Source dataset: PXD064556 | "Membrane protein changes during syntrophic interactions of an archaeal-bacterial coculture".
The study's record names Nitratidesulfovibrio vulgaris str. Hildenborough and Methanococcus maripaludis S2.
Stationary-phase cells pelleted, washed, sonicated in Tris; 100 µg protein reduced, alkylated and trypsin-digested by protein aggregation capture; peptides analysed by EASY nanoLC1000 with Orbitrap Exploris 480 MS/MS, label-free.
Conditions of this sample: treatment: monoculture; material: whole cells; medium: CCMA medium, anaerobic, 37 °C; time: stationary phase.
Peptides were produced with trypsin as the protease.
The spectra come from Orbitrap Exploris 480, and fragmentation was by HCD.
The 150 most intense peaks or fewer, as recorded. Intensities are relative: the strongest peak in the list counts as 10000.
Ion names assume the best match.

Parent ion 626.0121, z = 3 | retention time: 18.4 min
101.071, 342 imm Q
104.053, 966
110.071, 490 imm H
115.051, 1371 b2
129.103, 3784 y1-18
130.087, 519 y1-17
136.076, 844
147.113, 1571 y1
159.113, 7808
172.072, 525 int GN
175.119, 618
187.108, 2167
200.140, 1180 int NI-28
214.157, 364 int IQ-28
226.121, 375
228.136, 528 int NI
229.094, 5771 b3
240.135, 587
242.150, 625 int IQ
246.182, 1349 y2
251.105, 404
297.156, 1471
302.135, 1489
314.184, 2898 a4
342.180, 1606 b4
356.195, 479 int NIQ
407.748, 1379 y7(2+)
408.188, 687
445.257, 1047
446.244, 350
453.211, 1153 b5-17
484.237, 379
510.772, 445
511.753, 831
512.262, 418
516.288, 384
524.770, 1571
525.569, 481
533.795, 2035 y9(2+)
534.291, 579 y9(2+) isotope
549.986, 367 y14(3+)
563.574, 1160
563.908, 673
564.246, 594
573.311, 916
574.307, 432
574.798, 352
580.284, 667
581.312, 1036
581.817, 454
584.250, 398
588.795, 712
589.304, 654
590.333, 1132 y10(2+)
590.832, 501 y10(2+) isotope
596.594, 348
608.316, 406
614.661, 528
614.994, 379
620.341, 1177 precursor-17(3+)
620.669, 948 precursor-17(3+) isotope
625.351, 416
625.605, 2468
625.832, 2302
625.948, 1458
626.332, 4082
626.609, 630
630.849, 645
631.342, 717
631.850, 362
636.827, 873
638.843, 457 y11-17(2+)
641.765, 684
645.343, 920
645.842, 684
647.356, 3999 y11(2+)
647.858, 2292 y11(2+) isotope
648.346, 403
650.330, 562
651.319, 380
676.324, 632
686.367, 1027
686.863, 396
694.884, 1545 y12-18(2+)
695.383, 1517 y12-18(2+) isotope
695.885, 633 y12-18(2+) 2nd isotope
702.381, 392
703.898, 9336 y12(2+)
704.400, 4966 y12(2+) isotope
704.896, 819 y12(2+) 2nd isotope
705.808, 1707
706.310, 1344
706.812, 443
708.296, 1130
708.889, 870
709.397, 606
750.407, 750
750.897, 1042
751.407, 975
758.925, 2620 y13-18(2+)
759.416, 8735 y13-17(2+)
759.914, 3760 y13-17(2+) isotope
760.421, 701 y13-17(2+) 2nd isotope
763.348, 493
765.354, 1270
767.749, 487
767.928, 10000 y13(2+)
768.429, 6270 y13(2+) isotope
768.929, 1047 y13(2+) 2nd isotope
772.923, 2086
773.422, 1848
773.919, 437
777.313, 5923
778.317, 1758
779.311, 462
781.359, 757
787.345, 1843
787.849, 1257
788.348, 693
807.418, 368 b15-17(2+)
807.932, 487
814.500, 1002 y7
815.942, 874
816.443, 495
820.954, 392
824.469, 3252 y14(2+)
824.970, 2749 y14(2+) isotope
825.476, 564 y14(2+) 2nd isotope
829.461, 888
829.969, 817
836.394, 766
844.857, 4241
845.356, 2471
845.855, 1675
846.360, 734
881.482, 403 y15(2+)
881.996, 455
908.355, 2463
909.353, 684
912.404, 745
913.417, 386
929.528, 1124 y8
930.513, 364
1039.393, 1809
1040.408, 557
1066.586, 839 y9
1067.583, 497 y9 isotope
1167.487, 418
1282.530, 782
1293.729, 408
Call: GGNIQLNLHDGRNQIVK (confidence 99%)
Elemental formula: C79H134N28O25 | Error: +3.7 ppm | From protein: Small ribosomal subunit protein eS4 (rps4e, P62428) | Residues: 133-149